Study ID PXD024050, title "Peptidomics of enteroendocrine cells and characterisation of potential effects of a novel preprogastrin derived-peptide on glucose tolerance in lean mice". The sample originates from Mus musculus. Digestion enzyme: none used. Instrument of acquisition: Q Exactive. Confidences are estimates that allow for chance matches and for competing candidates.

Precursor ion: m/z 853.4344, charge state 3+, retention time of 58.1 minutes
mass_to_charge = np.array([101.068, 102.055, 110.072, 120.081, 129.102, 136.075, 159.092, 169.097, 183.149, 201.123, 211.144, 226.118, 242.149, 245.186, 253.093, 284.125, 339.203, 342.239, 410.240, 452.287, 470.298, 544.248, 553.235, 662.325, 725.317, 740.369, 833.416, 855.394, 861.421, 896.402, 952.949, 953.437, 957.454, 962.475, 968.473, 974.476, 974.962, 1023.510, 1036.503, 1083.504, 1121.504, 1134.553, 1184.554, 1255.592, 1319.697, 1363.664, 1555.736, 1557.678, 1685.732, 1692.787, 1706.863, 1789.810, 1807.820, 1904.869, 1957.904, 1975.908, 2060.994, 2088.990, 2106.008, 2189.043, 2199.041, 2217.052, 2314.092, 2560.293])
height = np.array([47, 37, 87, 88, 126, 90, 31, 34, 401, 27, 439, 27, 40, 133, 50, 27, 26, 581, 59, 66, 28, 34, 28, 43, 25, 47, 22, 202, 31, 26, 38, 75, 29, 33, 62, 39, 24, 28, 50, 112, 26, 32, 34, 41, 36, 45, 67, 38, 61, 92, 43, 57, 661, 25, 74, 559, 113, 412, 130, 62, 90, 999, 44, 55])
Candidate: GDRQSPVDIDTATAQHDPALQPLL - 99%
Mods: none | Formula: C109H176N32O39 | Calculated monoisotopic mass: 2557.2772 Da | Precursor error: +1.6 ppm | Share of listed intensity explained: 81% | Backbone bonds with an ion: 15 of 23 | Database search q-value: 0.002 | Order taken from the database: G1-S5, P6-V7, T13-Q15
Fragment ions: 110.072 Imm-H | 169.097 int PA | 183.149 int PL-CO | 211.144 int PL | 226.118 int QP | 242.149 int LQ | 245.186 y2 | 253.093 int HD | 284.125 int DPA | 339.203 int LQP | 342.239 y3 | 410.240 int PALQ | 452.287 y4-H2O | 470.298 y4 | 544.248 b5 | 740.369 b7 | 855.394 b8 | 952.949 b18^2+ | 968.473 b9 | 1083.504 b10 | 1184.554 b11 | 1255.592 b12 | 1555.736 b15 | 1692.787 b16 | 1789.810 b17-H2O | 1807.820 b17 | 1904.869 b18 | 1957.904 b19-H2O | 1975.908 b19 | 2060.994 a20 | 2088.990 b20 | 2189.043 a21 | 2199.041 b21-H2O | 2217.052 b21 | 2314.092 b22